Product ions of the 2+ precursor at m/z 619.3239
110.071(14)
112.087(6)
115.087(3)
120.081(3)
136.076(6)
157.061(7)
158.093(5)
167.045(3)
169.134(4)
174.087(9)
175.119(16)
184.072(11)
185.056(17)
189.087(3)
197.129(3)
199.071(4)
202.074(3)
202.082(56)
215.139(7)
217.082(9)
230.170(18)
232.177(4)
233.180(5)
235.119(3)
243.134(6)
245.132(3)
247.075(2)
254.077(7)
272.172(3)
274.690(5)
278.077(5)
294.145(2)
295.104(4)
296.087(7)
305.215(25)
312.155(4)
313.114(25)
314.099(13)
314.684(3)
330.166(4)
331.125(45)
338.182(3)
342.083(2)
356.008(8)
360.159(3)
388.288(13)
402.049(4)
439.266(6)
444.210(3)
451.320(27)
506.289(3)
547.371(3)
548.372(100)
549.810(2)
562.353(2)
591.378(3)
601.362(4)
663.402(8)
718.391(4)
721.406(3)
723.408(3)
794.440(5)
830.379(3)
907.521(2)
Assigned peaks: y1 = 451.320 | y2 = 548.372 | y3 = 663.402 | y4 = 794.440 | y5 = 907.521 | b2 = 202.082 | b3 = 331.125 | b4 = 444.210 | b2-H2O = 184.072 | b2-NH3 = 185.056 | b3-H2O = 313.114 | b3-NH3 = 314.099 | a2 = 174.087 | internal SE-CO = 189.087 | internal SE-H2O = 199.071 | internal EL-CO = 215.139 | internal SE = 217.082 | internal EL = 243.134 | internal LM = 245.132 | internal MD = 247.075 | internal SEL-H2O = 312.155 | internal SEL = 330.166 | internal LMD = 360.159 | cleaved tag = 305.215
Suggested sequence: NSELMDPK(+304.21)
Probability: 99%
Modified residues: a TMTpro tag on K8; Elemental formula: C46[13C]7H89N11[15N]2O18S; Calculated monoisotopic mass: 1236.6345 Da; Explained intensity: 66%; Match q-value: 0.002; Species: Homo sapiens; Precursor neutral mass: 1236.633 Da; Order not shown by the fragments: N1-S2

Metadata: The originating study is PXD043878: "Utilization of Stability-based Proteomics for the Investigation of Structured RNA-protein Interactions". This sample is of Homo sapiens origin. The digestion used trypsin. The mass spectrometer used was Orbitrap Exploris 480, with HCD as the fragmentation method.